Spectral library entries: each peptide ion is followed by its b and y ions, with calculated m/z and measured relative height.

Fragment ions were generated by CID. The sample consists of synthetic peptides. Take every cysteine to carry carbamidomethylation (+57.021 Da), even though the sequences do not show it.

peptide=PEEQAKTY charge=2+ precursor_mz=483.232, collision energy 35
182.081 38 y1
227.103 45 b2
283.129 72 y2
305.663 1 y5^2+
342.172 4 b6^2+
356.145 24 b3
370.185 3 y6^2+
392.695 62 b7^2+
411.224 25 y3
434.706 7 y7^2+
482.261 2 y4
484.204 1 b4
555.241 38 b5
610.320 21 y5
683.336 100 b6
739.362 74 y6
784.384 21 b7
868.405 17 y7

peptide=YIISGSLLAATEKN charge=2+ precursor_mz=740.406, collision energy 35
261.156 12 y2
277.155 36 b2
390.198 32 y3
430.248 14 y8^2+
477.271 12 b4
491.246 55 y4
502.275 6 y10^2+
534.292 6 b5
562.283 60 y5
602.333 55 y12^2+
621.324 13 b6
633.320 64 y6
658.875 5 y13^2+
674.380 58 b13^2+
734.408 2 b7
746.404 16 y7
847.492 49 b8
859.488 17 y8
918.529 43 b9
946.520 21 y9
989.567 53 b10
1003.542 43 y10
1090.614 100 b11
1203.658 81 y12
1219.657 26 b12
1347.752 19 b13

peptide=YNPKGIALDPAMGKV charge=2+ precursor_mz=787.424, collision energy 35
278.114 2 b2
303.203 3 y3
375.166 1 b3
415.726 1 y8^2+
429.248 2 b8^2+
434.243 3 y4
503.261 3 b4
505.280 1 y5
536.297 2 y11^2+
560.283 9 b5
570.806 4 b11^2+
600.344 7 y12^2+
602.333 100 y6
636.326 1 b12^2+
648.871 80 y13^2+
664.837 4 b13^2+
673.367 11 b6
705.892 5 y14^2+
717.360 12 y7
728.884 32 b14^2+
744.404 8 b7
830.444 7 y8
857.488 7 b8
901.481 19 y9
972.515 77 b9
1014.565 14 y10
1071.587 25 y11
1140.605 5 b11
1199.682 2 y12
1271.645 8 b12
1296.734 8 y13
1328.667 4 b13

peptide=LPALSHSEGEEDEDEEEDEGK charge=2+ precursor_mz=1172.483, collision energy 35
333.177 3 y3
395.265 2 b4
448.204 10 y4
482.297 3 b5
575.772 2 b11^2+
577.246 14 y5
619.356 12 b6
706.388 22 b7
755.321 2 b14^2+
819.842 3 b15^2+
835.332 60 y7
884.363 3 b16^2+
892.452 8 b9
931.838 24 y16^2+
948.885 4 b17^2+
950.359 24 y8
975.354 23 y17^2+
1006.398 10 b18^2+
1021.495 20 b10
1031.896 62 y18^2+
1067.414 51 y19^2+
1070.919 14 b19^2+
1079.401 53 y9
1099.430 10 b20^2+
1115.941 43 y20^2+
1150.537 19 b11
1194.428 24 y10
1265.564 42 b12
1323.471 24 y11
1394.607 19 b13
1452.513 9 y12
1509.634 100 b14
1638.677 36 b15
1725.609 52 y15
1767.719 20 b16
1862.668 21 y16
1896.762 14 b17
1949.700 18 y17

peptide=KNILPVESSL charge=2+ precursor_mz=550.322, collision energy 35
219.134 4 y2
306.166 5 y3
356.229 6 b3
397.742 2 b7^2+
435.209 7 y4
441.258 2 b8^2+
469.313 94 b4
484.774 11 b9^2+
534.277 1 y5
566.366 1 b5
631.330 100 y6
665.434 13 b6
744.414 7 y7
794.477 16 b7
881.509 9 b8
968.541 8 b9

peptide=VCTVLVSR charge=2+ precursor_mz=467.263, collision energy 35
175.119 2 y1
260.106 31 b2
262.151 11 y2
361.154 22 b3
417.729 14 y7^2+
460.222 3 b4
474.303 26 y4
573.372 24 y5
672.375 5 b6
674.420 100 y6
834.450 5 y7